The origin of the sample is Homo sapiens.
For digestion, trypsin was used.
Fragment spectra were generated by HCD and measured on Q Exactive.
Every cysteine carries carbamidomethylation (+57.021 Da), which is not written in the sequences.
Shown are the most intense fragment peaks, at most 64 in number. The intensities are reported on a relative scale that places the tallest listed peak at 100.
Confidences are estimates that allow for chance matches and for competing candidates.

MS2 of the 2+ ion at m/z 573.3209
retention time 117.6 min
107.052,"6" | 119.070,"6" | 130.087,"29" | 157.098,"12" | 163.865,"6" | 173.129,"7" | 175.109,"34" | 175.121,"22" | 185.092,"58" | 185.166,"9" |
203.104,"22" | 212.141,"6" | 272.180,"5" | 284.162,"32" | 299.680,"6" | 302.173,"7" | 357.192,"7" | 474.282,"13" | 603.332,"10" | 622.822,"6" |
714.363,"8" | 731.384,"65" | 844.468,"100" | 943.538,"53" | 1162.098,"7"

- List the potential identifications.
  TTVLQEWLR, probability 99%

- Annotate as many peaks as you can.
  y1 at 175.121; y3 at 474.282; y4 at 603.332; y5 at 731.384; y6 at 844.468; y7 at 943.538; b2 at 203.104; b3 at 302.173; y5-NH3 at 714.363; y5-H2O++ at 357.192; b2-H2O at 185.092; b3-H2O at 284.162; a2 at 175.109

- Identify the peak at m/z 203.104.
  m/z 203.104 is labelled b2, which refers to the first 2 residues (TT), charge 1+.

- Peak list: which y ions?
  y1, y3, y4, y5, y6 and y7.

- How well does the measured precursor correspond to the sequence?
  With a calculated m/z of 573.3193, the error comes to +2.8 ppm.